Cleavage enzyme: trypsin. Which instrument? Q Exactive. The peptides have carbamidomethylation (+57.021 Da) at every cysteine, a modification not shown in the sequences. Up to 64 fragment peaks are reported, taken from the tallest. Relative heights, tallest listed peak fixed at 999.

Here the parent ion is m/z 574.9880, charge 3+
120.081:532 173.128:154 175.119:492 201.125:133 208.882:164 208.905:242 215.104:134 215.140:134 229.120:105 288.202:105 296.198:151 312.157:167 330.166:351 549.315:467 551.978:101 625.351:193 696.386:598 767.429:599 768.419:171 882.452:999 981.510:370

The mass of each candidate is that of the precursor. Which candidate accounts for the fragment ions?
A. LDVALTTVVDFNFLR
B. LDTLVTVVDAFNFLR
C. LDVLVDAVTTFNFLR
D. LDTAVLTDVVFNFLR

Select B (LDTLVTVVDAFNFLR). The counts of b and y ions that match are 5 for A, 9 for B, 5 for C and 6 for D.

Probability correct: 99%
Peaks accounted for: 120.08 -> imm(F) | 175.12 -> y1 | 201.13 -> a2 | 215.10 -> internal VD | 215.14 -> internal TL | 229.12 -> b2 | 288.20 -> y2 | 312.16 -> b3-H2O | 330.17 -> b3 | 549.32 -> y4 | 625.35 -> b6-H2O | 696.39 -> y5 | 767.43 -> y6 | 882.45 -> y7 | 981.51 -> y8